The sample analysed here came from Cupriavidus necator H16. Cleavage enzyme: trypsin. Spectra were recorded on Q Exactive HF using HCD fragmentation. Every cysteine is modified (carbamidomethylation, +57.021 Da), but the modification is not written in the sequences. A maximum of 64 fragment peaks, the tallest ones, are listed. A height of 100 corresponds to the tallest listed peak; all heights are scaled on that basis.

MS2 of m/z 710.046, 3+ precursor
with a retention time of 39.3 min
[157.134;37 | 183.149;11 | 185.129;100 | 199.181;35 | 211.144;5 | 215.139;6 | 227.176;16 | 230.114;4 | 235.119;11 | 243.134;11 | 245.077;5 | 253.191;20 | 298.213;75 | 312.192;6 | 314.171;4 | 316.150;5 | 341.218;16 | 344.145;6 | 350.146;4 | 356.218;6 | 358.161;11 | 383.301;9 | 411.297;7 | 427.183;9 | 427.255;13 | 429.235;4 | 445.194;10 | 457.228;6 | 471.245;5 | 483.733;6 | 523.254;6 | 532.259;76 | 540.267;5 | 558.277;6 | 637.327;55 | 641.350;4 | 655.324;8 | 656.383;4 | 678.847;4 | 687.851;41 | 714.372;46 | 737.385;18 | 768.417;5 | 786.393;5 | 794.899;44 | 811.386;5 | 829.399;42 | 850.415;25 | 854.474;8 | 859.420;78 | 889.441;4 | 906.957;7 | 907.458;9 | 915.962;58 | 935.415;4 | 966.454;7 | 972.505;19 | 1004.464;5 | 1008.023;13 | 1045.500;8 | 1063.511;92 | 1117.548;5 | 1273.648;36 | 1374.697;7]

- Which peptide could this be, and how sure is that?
  IAIIEDVTPIPHN[+0.9840]GCRPPK, confident

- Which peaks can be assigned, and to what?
  a2 at 157.134, int(PI-CO) at 183.149, b2 at 185.129, int(II-CO) at 199.181, int(PI) at 211.144, int(IE-CO) at 215.139, int(II) at 227.176, int(PH) at 235.119, int(IE) at 243.134, int(ED) at 245.077, b3 at 298.213, int(TPI) at 312.192, int(DVT) at 316.150, y3 at 341.218, int(EDV) at 344.145, int(PHN[+0.9840]) at 350.146, int(IIE) at 356.218, int(IED) at 358.161, a4 at 383.301, b4 at 411.297, int(AIIE) at 427.255, int(EDVT) at 445.194, int(IEDV) at 457.228, int(IIED) at 471.245, y8++ at 483.733, y9++ at 532.259, y11++ at 637.327, y12-H2O++ at 678.847, y12++ at 687.851, y6 at 714.372, y13++ at 737.385, y14-NH3++ at 786.393, y14++ at 794.899, y7 at 829.399, y15-H2O++ at 850.415, y15++ at 859.420, y16-H2O++ at 906.957, y16-NH3++ at 907.458, y16++ at 915.962, y8 at 966.454, y17++ at 972.505, y18++ at 1008.023, y9 at 1063.511, y11 at 1273.648, y12 at 1374.697